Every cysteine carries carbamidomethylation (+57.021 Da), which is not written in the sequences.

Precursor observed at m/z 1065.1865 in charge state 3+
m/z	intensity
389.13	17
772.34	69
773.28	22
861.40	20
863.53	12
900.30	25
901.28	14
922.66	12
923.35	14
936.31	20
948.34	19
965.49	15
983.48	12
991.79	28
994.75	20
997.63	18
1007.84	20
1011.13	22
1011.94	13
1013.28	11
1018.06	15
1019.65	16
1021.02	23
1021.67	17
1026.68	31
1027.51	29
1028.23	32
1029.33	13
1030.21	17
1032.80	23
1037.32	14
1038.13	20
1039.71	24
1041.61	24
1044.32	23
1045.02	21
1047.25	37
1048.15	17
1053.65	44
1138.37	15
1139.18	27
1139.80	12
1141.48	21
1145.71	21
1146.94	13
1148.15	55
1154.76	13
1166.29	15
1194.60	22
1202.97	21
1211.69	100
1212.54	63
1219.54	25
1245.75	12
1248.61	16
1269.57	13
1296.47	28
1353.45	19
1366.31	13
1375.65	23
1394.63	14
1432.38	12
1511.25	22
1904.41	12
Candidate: NTQDFTGHALALYLDDNYLQQPASQTIR (confidence 0.90)
Mods: none
Chemical formula: C140H213N39O47
Calculated monoisotopic mass: 3192.5476 Da
Precursor error: -3.1 ppm
Share of listed intensity explained: 27%
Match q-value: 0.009
Neutral mass: 3192.538 Da
Stretches of unproven order: N1-F5, T6-A11, L14-Y18, P22-Q25, T26-R28
What each peak is:
389.13 → y3
772.34 → y7
900.30 → y8
1028.23 → y9
1141.48 → y10
1019.65 → y17²⁺
863.53 → y23³⁺
1269.57 → b12
1432.38 → b13
1026.68 → b18²⁺
1211.69 → b21²⁺
936.31 → b17-H2O²⁺
1018.06 → b18-H2O²⁺
1029.33 → y9 iso1

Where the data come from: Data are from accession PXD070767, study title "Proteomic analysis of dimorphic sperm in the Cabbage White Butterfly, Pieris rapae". The specimen is from Pieris rapae rapae. The study characterizes the sperm proteome of the Cabbage White butterfly, comparing fertilizing eupyrene sperm with anucleate apyrene sperm. Sperm morphs were separated by panning from wild-caught adult males, pooled three males per biological replicate (six per morph), and analyzed label-free with technical replicates. Protein cleavage by trypsin. Note that the data were acquired on Orbitrap Fusion Lumos with CID fragmentation. Fragment masses are of low resolution, good to about 0.5 m/z.